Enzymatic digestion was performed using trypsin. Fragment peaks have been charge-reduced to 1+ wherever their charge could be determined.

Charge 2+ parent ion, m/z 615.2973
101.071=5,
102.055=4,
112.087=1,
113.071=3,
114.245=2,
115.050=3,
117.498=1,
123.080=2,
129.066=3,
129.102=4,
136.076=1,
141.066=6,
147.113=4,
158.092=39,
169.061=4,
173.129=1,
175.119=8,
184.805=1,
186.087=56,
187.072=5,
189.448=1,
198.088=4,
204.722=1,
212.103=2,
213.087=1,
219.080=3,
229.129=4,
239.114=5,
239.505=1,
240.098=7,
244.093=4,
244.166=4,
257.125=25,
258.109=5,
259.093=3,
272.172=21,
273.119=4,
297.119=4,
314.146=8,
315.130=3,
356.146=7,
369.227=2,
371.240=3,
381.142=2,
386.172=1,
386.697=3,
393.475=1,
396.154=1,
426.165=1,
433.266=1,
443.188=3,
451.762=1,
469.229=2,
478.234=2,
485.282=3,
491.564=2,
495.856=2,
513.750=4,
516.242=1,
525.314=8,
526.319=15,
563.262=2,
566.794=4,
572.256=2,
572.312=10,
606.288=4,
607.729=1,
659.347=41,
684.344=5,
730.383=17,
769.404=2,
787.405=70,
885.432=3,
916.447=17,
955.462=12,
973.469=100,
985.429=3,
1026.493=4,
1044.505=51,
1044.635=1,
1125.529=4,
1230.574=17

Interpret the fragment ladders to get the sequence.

The precursor has m/z 615.2973 and charge 2+, which gives a neutral mass of 1228.580 Da.

From a start of water plus a proton (19.018), the y ions read from the C-terminal end:
y1 175.119: +156.101 = R
y2 272.172: +97.053 = P
y3 371.240: +99.068 = V
y4 485.282: +114.042 = N
y5 572.312: +87.030 = S
y6 659.347: +87.035 = S
y7 730.383: +71.036 = A
y8 787.405: +57.022 = G
y9 916.447: +129.042 = E
y10 973.469: +57.022 = G
y11 1044.505: +71.036 = A
What is left from the last y ion to MH+: 185.08 = maybe A + N, or G + Q; order not shown

b series from the N-terminal end, starting value H+ (1.007):
b2 186.087: +185.080 = maybe A + N, or G + Q; order not shown
b3 257.125: +71.038 = A
b4 314.146: +57.021 = G
b5 443.188: +129.042 = E

Partial sequence: [gap 185.080]AGEGASSNVPR.

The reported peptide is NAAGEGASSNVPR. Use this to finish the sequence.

The gap of 185.080 is NA, calculated 185.080.
The peptide's calculated mass is 1228.580 Da.

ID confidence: 99%
Peak assignments:
  175.119 y1
  272.172 y2
  371.240 y3
  485.282 y4
  572.312 y5
  659.347 y6
  730.383 y7
  787.405 y8
  916.447 y9
  973.469 y10
  1044.505 y11
  186.087 b2
  257.125 b3
  314.146 b4
  443.188 b5
  955.462 y10-H2O
  478.234 y10-H2O²⁺
  1026.493 y11-H2O
  513.750 y11-H2O²⁺
  169.061 b2-NH3
  239.114 b3-H2O
  240.098 b3-NH3
  297.119 b4-NH3
  426.165 b5-NH3
  158.092 a2
  229.129 a3
  606.288 p-H2O²⁺
  101.071 int AG-CO
  129.066 int AG
  187.072 int GE
  244.093 int GEG
  258.109 int AGE
  315.130 int AGEG
  102.055 imm(E)
  112.087 imm(R-NH3)